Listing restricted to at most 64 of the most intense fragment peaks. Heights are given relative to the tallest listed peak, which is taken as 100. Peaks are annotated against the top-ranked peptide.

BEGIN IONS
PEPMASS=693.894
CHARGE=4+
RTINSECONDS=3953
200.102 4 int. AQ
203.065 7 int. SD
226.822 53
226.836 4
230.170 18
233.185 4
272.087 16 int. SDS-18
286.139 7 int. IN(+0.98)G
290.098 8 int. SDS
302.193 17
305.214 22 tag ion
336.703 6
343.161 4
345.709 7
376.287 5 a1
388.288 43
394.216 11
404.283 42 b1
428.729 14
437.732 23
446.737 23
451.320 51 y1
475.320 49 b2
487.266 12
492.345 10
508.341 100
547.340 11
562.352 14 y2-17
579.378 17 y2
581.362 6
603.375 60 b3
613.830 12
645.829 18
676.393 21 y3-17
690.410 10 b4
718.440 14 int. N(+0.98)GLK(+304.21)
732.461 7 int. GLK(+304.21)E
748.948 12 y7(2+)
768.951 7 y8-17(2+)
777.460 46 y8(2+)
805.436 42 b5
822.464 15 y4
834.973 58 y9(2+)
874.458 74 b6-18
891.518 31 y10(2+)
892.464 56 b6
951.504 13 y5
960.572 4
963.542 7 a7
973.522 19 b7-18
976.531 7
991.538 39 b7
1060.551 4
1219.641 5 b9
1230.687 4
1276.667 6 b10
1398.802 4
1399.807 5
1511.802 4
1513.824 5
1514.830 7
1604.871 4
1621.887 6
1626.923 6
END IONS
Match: (+304.21)-VAQSDSVIN(+0.98)GLK(+304.21)EENQK(+304.21)
Reliability: 0.99
Modified residues: a TMTpro tag on the N-terminus, deamidation on N9, a TMTpro tag on K12 and a TMTpro tag on K17
Calculated monoisotopic mass: 2771.5487 Da
Intensity explained: 63%
Neutral mass: 2771.547 Da
Order not fixed by the main ion series: L11-K12, E14-N15

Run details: The protease here was trypsin. Data acquired on Orbitrap Fusion Lumos.